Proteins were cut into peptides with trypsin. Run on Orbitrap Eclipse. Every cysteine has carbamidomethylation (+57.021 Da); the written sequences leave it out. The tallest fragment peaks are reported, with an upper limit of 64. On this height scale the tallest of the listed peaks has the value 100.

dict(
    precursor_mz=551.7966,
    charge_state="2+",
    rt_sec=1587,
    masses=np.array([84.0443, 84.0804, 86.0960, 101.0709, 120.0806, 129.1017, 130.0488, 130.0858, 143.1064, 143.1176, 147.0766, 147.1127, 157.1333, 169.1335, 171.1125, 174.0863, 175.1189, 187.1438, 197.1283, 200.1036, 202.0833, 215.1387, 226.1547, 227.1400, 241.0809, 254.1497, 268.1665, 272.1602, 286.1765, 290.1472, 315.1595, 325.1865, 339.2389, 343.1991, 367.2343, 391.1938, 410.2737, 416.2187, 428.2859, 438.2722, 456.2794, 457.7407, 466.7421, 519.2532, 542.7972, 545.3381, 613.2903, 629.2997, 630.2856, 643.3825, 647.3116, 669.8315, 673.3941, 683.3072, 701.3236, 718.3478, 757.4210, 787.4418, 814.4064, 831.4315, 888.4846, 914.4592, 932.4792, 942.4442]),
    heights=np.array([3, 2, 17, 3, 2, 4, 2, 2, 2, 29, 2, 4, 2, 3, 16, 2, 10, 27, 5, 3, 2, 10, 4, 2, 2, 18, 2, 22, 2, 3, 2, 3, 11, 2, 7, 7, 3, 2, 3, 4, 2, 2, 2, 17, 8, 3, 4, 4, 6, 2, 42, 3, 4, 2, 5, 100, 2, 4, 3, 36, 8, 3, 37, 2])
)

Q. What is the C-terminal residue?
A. Arginine [R].

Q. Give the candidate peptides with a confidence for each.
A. GLTLAQQTDR
Estimated confidence: 99%
Also possible: -

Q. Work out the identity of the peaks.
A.
84.0443 Q-NH3 immonium
86.0960 L/I immonium
101.0709 Q immonium
143.1176 a2
171.1125 b2
175.1189 y1
200.1036 internal-AQ
254.1497 b3-H2O
268.1665 internal-TLA-H2O
272.1602 b3
286.1765 internal-TLA
290.1472 y2
367.2343 b4-H2O
391.1938 y3
416.2187 y7^2+
428.2859 a5
438.2722 b5-H2O
456.2794 b5
457.7407 y8-H2O^2+
466.7421 y8^2+
519.2532 y4
629.2997 y5-H2O
630.2856 y5-NH3
647.3116 y5
701.3236 y6-NH3
718.3478 y6
814.4064 y7-NH3
831.4315 y7
932.4792 y8
Another precursor seems to contribute: TLTNQAVTVR (2+), giving b2 215.1387, y5 545.3381, y6 673.3941, y7 787.4418, y8 888.4846